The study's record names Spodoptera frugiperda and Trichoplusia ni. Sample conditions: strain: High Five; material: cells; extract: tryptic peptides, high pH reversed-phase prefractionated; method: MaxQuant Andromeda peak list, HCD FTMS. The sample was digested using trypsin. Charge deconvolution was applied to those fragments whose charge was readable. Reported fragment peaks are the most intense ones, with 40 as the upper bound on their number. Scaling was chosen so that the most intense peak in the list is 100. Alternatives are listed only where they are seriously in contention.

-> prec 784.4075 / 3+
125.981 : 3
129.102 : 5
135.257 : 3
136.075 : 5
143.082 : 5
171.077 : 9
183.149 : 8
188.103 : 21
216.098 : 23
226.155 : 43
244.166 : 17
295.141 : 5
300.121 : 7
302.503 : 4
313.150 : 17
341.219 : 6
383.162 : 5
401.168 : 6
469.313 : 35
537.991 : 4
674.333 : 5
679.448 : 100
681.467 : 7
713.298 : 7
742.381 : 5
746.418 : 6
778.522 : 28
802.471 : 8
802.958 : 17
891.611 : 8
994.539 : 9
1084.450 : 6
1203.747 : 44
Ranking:
1) NTTSENTPSDTPSQIVPLPKPK 90%
Share of listed intensity explained: 77% | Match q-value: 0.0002 | From protein: Coiled-coil domain-containing protein 12 (LOC113500480, A0A7E5WA72) | Precursor neutral mass: 2350.201 Da
Annotated peaks: 244.166 [y2], 469.313 [y4], 679.448 [y6], 778.522 [y7], 891.611 [y8], 1203.747 [y11], 802.471 [y15(2+)], 216.098 [b2], 129.102 [y1-H2O], 226.155 [y2-H2O], 300.121 [b3-NH3], 188.103 [a2], 295.141 [internal NTP-H2O], 313.150 [internal NTP], 341.219 [internal QIV], 401.168 [internal TPSD]